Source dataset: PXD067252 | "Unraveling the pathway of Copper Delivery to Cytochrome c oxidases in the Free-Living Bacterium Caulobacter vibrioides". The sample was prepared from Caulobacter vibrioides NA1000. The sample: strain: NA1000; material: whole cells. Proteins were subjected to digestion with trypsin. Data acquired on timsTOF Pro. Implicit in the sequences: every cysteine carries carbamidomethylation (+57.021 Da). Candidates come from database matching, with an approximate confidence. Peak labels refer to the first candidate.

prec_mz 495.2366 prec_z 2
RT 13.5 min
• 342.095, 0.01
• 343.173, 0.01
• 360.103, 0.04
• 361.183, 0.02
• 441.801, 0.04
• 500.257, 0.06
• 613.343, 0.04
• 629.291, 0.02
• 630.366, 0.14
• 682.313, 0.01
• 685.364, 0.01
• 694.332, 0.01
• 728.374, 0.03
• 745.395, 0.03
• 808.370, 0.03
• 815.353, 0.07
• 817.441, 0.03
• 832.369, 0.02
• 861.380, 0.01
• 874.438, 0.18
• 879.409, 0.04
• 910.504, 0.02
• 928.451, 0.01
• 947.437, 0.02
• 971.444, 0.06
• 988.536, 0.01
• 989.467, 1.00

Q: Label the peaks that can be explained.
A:
m/z 989.467: precursor
m/z 874.438: y(7)
m/z 630.366: y(5)
m/z 815.353: b(7)
m/z 500.257: y(4)-NH3
m/z 613.343: y(5)-NH3
m/z 360.103: b(3)
m/z 728.374: y(6)-NH3
m/z 745.395: y(6)
m/z 629.291: b(5)
m/z 361.183: y(3)
m/z 682.313: b(6)-H2O
m/z 343.173: y(3)-H2O
m/z 342.095: b(3)-H2O

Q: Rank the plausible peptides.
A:
#1 DEDLRADR (99%)